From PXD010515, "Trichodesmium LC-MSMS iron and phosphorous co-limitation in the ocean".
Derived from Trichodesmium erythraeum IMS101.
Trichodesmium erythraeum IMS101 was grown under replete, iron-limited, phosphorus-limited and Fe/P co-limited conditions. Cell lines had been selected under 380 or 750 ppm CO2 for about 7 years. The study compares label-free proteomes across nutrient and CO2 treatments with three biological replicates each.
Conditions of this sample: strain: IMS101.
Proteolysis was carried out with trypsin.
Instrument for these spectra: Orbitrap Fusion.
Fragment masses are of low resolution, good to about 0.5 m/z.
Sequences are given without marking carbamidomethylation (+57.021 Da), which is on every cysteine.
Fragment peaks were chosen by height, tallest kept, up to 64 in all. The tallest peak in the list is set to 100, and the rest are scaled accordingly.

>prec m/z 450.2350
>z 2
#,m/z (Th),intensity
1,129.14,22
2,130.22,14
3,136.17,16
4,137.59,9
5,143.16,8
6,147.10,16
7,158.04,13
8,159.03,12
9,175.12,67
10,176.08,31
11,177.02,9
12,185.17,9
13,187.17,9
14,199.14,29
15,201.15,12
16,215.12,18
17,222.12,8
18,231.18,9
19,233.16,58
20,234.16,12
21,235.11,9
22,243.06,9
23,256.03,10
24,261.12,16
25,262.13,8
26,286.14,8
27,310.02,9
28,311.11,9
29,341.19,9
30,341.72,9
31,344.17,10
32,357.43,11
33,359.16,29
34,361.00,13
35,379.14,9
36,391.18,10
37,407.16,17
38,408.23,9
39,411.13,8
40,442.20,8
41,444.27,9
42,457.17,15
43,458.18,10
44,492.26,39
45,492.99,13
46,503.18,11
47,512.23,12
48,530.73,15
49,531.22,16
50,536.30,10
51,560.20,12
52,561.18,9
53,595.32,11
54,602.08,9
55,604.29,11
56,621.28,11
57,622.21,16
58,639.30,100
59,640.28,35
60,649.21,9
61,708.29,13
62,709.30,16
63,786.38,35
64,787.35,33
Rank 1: IFFTTDR
Est. probability: 0.99
Modified residues: none | Molecular formula: C42H62N10O12 | Monoisotopic mass: 898.4549 Da | Precursor error: +0.6 ppm | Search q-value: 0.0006 | Protein match: GCN5-related N-acetyltransferase (Tery_1640, Q115B0) | Location: 48-54 | Organism: Trichodesmium erythraeum | Residues the ladder does not order: T5-D6
Explained peaks:
m/z 639.30: y_5
m/z 175.12: y_1
m/z 233.16: a_2
m/z 492.26: y_4
m/z 640.28: y_5 isotope
m/z 786.38: y_6
m/z 261.12: b_2
m/z 621.28: y_5-H2O
m/z 391.18: y_3
m/z 243.06: b_2-H2O
m/z 408.23: b_3